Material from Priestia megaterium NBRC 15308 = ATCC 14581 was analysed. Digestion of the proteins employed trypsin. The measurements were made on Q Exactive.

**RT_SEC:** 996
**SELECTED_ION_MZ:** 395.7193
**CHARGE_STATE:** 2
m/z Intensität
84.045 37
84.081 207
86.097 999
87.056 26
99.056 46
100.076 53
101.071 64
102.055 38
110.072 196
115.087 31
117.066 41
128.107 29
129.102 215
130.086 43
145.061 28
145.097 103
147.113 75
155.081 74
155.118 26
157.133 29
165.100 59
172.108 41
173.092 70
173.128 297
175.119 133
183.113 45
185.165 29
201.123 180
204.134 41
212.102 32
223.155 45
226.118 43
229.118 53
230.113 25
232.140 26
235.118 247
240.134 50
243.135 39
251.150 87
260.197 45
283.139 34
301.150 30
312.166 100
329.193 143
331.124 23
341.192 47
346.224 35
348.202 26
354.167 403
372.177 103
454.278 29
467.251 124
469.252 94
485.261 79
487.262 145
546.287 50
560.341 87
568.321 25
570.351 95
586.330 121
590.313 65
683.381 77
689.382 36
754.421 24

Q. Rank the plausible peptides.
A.
- TVTDNLK [fairly high]

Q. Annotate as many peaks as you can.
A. 84.08 immonium K-NH3 | 86.10 immonium L/I | 87.06 immonium N | 129.10 y1-H2O | 130.09 y1-NH3 | 147.11 y1 | 173.13 a2 | 183.11 b2-H2O | 201.12 b2 | 260.20 y2 | 331.12 internal-TDN | 590.31 y5 | 689.38 y6
Looks chimeric with: HPHIIVGTPGR, charge 3, m/z 395.23; its peaks: 175.12 y1 | 232.14 y2 | 235.12 b2 | 329.19 y3 | 372.18 b3 | 485.26 b4 | 487.26 y5 | 586.33 y6